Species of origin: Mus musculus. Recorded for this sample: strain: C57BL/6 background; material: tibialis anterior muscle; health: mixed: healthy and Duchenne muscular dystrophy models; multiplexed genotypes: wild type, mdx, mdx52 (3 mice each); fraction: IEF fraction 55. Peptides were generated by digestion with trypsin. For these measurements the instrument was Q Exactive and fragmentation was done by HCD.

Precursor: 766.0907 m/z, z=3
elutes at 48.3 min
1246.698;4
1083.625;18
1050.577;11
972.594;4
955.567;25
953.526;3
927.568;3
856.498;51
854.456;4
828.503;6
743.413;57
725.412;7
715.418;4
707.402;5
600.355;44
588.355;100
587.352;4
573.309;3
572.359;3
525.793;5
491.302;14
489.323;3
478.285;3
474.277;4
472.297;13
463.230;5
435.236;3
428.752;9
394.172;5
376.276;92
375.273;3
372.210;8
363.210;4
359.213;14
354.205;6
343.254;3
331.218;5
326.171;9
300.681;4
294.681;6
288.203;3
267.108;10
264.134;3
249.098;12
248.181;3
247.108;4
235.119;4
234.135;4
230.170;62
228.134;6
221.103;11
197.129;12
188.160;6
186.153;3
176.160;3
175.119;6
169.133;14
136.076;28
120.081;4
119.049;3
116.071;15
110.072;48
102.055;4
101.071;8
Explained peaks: 376.28 = y1 +K[TMT6plex]; 491.30 = y2 +D; 588.36 = y3 +P; 294.68 = y3 2+; 725.41 = y4 +H; 363.21 = y4 2+; 854.46 = y5 +E; 953.53 = y6 +V; 1050.58 = y7 +P; 525.79 = y7 2+; 359.21 = b1 +[TMT6plex]-E; 472.30 = b2 +L; 600.36 = b3 +Q; 743.41 = b4 +E[Methyl]; 856.50 = b5 +L; 955.57 = b6 +V; 1083.63 = b7 +Q; 1246.70 = b8 +Y; 474.28 = y2-NH3; 707.40 = y4-H2O; 354.21 = y4-H2O 2+; 331.22 = a1; 572.36 = a3; 715.42 = a4; 828.50 = a5; 927.57 = a6; 169.13 = int PV-CO; 197.13 = int PV; 228.13 = int VQ; 235.12 = int HP; 249.10 = int EH-H2O; 267.11 = int EH; 326.17 = int PVE; 463.23 = int PVEH; 101.07 = immonium Q; 102.06 = immonium E; 110.07 = immonium H; 136.08 = immonium Y; 230.17 = cleaved tag
Putative peptide: [TMT6plex]-ELQE[Methyl]LVQYPVEHPDK[TMT6plex]
Est. probability: 90%
Next best: none found
Modified residues: a TMT 6/10/11-plex tag on the N-terminus, methylation on E4 and a TMT 6/10/11-plex tag on K15 | Precursor mass error: -0.6 ppm | Bonds covered: 14 of 14 | Protein match: Transitional endoplasmic reticulum ATPase (Vcp, Q01853) | Measured neutral mass: 2295.250 Da | Stretches of unproven order: none